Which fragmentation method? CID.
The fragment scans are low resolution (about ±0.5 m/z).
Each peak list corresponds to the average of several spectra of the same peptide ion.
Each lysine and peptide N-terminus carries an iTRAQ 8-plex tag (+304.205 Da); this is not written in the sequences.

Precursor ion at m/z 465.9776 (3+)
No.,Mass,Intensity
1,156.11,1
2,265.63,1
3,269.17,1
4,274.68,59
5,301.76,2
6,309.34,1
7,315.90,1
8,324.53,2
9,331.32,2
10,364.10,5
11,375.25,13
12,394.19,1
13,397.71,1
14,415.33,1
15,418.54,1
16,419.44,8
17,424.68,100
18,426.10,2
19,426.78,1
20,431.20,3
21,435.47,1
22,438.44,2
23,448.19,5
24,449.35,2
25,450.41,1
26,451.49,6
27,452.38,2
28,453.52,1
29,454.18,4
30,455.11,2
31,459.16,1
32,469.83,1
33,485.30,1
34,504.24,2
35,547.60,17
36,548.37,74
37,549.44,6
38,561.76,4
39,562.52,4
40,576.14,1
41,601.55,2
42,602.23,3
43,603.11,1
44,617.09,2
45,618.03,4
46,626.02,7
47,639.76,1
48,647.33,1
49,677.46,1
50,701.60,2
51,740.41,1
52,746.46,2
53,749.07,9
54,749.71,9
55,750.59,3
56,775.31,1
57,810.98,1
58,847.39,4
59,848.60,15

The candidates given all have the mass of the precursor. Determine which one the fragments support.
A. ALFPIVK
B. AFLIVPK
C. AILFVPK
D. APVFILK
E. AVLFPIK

C, AILFVPK. b and y ions that find a matching peak: 2 for A, 7 for B, 10 for C, 2 for D and 2 for E.

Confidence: very high
Interpreted peaks: 274.68 is y2^2; 375.25 is b4^2; 424.68 is b5^2; 451.49 is y1; 452.38 is y1 13C; 454.18 is y5^2; 548.37 is y2; 549.44 is y2 13C; 749.71 is b4; 750.59 is b4 13C; 848.60 is b5